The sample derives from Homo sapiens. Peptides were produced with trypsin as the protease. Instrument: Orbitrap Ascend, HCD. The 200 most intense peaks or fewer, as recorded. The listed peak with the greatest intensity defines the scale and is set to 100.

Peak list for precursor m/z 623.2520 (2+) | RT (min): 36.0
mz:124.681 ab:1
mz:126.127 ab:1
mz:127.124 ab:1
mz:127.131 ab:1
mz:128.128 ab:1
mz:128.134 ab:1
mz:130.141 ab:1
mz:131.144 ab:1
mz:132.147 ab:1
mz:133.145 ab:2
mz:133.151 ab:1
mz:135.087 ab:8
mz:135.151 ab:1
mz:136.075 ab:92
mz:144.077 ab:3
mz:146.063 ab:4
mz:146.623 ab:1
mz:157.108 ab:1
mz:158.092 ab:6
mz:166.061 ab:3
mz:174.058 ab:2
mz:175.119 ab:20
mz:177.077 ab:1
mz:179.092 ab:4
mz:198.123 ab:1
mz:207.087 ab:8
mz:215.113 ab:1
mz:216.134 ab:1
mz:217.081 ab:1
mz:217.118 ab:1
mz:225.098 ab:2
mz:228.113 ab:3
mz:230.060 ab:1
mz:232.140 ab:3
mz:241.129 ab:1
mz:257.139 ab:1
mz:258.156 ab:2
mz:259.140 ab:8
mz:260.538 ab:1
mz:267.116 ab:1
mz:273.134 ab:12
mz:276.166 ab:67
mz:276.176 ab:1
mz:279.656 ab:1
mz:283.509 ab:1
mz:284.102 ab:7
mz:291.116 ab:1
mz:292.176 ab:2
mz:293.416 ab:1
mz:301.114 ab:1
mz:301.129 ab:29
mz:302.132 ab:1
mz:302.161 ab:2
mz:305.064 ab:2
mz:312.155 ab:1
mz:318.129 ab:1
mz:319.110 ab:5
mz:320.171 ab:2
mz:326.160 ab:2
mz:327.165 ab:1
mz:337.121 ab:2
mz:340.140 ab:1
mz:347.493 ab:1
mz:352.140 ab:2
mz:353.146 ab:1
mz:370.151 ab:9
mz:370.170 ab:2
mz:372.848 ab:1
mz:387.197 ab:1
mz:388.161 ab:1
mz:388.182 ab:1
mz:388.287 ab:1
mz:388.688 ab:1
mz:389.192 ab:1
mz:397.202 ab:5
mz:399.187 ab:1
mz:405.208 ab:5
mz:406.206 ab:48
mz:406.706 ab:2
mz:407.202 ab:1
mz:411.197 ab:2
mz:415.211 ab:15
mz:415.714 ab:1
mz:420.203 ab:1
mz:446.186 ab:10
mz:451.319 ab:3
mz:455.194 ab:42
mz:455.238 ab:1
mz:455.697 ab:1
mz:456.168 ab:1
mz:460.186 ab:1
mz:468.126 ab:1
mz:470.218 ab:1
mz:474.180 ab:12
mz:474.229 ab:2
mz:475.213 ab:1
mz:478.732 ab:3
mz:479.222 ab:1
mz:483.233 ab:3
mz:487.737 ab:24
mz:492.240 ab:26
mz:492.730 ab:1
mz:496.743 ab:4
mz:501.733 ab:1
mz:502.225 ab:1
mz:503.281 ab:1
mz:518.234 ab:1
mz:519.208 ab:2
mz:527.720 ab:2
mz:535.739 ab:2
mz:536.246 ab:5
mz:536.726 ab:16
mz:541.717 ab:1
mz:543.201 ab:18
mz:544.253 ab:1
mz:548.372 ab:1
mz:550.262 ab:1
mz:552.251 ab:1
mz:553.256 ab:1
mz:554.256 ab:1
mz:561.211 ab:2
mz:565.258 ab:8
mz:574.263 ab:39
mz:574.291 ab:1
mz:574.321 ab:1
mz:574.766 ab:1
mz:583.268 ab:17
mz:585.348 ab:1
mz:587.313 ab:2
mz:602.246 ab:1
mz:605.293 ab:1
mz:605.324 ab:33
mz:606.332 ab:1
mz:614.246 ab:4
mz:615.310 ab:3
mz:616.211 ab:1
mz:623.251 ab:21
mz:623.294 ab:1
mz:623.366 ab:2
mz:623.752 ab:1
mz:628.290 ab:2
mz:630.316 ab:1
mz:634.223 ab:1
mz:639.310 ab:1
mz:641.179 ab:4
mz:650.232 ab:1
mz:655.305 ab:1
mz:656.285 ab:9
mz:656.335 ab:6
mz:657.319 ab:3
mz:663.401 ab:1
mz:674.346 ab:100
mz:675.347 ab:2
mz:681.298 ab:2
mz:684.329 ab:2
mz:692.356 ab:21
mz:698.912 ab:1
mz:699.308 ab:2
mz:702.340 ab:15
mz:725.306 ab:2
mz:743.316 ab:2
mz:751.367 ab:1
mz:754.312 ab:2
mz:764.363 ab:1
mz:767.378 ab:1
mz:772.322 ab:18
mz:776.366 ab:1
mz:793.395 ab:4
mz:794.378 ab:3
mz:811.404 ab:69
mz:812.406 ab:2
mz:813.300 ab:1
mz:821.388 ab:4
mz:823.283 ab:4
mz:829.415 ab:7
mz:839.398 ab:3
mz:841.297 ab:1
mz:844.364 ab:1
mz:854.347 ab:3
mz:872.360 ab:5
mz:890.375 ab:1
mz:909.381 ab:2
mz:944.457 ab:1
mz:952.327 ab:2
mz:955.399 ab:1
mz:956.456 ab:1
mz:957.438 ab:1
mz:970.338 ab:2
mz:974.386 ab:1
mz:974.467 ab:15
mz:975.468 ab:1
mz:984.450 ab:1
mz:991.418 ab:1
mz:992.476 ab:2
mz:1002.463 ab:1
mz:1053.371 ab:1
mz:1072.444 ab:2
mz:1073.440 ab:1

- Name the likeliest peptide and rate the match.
  1) [+42.0106]-MYHS[+79.9663]LSETR	99%

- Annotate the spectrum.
    175.119 y1
  276.166 y2
  405.208 y3
  492.240 y4
  605.324 y5
  772.322 y6
  909.381 y7
  455.194 y7++
  1072.444 y8
  536.726 y8++
  174.058 b1
  337.121 b2
  474.180 b3
  641.179 b4
  841.297 b6
  970.338 b7
  157.108 y1-H2O
  158.092 y1-NH3
  258.156 y2-H2O
  259.140 y2-NH3
  387.197 y3-H2O
  388.182 y3-NH3
  474.229 y4-H2O
  475.213 y4-NH3
  587.313 y5-H2O
  674.346 y6-H3PO4
  754.312 y6-H2O
  811.404 y7-H3PO4
  406.206 y7-H3PO4++
  974.467 y8-H3PO4
  487.737 y8-H3PO4++
  527.720 y8-H2O++
  319.110 b2-H2O
  456.168 b3-H2O
  543.201 b4-H3PO4
  656.285 b5-H3PO4
  743.316 b6-H3PO4
  823.283 b6-H2O
  872.360 b7-H3PO4
  952.327 b7-H2O
  1053.371 b8-H2O
  146.063 a1
  446.186 a3
  813.300 a6
  574.263 precursor-H3PO4++
  614.246 precursor-H2O++
  623.251 precursor++
  217.081 int(SE)
  273.134 int(YH-CO)
  301.129 int(YH)
  305.064 int(HS[+79.9663])
  318.129 int(SET)
  468.126 int(YHS[+79.9663])
  136.075 immonium Y
  126.127 reporter
  127.124 reporter
  127.131 reporter
  128.128 reporter
  128.134 reporter
  130.141 reporter
  131.144 reporter
  132.147 reporter
  133.145 reporter
  133.151 reporter
  135.151 reporter
  302.132 int(YH) isotope
  406.706 y7-H3PO4++ isotope
  455.697 y7++ isotope
  574.766 precursor-H3PO4++ isotope
  606.332 y5 isotope
  623.752 precursor++ isotope
  675.347 y6-H3PO4 isotope
  812.406 y7-H3PO4 isotope
  975.468 y8-H3PO4 isotope
  1073.440 y8 isotope

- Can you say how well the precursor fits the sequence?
  By calculation the m/z is 623.2521, which means an error of -0.2 ppm.

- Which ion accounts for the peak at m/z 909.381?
  It is y7 at m/z 909.381: the last 7 residues (HSLSETR), charge 1+.

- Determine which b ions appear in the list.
  b1, b2, b3, b4, b6 and b7.